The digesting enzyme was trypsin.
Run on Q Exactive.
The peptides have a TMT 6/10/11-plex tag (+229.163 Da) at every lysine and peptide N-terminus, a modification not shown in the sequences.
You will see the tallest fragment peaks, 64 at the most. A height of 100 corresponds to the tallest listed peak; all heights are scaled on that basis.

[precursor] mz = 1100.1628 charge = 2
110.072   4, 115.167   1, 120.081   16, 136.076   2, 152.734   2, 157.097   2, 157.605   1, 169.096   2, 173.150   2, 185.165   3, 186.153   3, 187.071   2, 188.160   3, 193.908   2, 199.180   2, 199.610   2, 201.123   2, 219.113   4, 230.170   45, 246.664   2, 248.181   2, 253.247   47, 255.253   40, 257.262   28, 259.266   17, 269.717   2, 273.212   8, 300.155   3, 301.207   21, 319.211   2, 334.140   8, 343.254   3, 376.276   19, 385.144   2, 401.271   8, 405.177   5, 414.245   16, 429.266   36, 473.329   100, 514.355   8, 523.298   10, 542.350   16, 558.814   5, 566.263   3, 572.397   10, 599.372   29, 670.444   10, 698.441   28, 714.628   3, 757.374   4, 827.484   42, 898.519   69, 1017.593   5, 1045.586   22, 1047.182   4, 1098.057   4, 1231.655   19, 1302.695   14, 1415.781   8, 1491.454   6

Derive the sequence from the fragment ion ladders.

At charge 2+, a precursor m/z of 1100.1628 gives a neutral mass of 2198.311 Da.

From the C-terminus, the y series, with water plus one proton (19.018) as its origin:
y1 376.276: +357.258 = K(+229.16)
y2 473.329: +97.053 = P
y3 572.397: +99.068 = V
From the last y ion to the whole peptide (MH+): 1626.92 = unidentified residues

In the b series, reading runs from the N-terminus and begins at a proton (1.007):
b1 301.207: +300.200 = A with the terminal +229.16
b2 429.266: +128.059 = Q
b3 542.350: +113.084 = L/I
b4 599.372: +57.022 = G
b5 698.441: +99.069 = V
b6 827.484: +129.043 = E
b7 898.519: +71.035 = A
b8 1045.586: +147.067 = F
b? 1231.655: +186.069 = a gap, perhaps W, or A + D, or E + G
b? 1302.695: +71.040 = A
b? 1415.781: +113.086 = L/I

Given the precursor mass, the b ion at 1415.781 and the y ion at 572.397 break bonds that are 212.15 apart: a gap, perhaps L/I + V

Result: AQLGVEAF[gap 186.069]AL[gap 212.15]VPK, incomplete where a mass is shown. I and L are not distinguished.

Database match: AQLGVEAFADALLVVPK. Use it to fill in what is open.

AD accounts for the 186.069 gap (calc. 186.064).
LV accounts for the 212.15 gap (calc. 212.152).
The whole peptide comes to 2198.308 Da, against 2198.311 measured.

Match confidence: 99%
Peaks accounted for: y2 = 473.329; b7 = 898.519; intact tag = 230.170; b6 = 827.484; b2 = 429.266; b4 = 599.372; b5 = 698.441; b8 = 1045.586; b1 = 301.207; b10 = 1231.655; y1 = 376.276; imm(F) = 120.081; b3 = 542.350; b11 = 1302.695; a5 = 670.444; y3 = 572.397; int(FAD) = 334.140; a2 = 401.271; a1 = 273.212; a3 = 514.355; b12 = 1415.781; int(AFAD) = 405.177; a8 = 1017.593; int(AF) = 219.113; int(VEA) = 300.155; int(AD) = 187.071; int(GV) = 157.097